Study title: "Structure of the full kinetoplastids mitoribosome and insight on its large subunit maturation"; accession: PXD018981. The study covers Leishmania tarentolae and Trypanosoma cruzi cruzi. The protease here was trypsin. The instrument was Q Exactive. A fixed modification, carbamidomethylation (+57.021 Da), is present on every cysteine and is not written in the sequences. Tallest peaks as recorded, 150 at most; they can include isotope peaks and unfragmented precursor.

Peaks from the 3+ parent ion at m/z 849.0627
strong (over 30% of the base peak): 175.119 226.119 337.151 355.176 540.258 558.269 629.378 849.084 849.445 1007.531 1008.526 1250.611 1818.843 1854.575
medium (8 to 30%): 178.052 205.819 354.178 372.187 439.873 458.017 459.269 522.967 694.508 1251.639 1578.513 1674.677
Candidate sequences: {"ENKWPAWMDHGADGTGYGIGLNR": 0.90}
Mods: none | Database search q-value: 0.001
Labelled peaks:
m/z 175.119: y1
m/z 354.178: b3-H2O
m/z 355.176: WPA internal
m/z 372.187: b3
m/z 459.269: y4
m/z 540.258: b4-H2O
m/z 558.269: b4
m/z 629.378: y6
m/z 1007.531: y10
m/z 1008.526: y10+i
m/z 1250.611: y13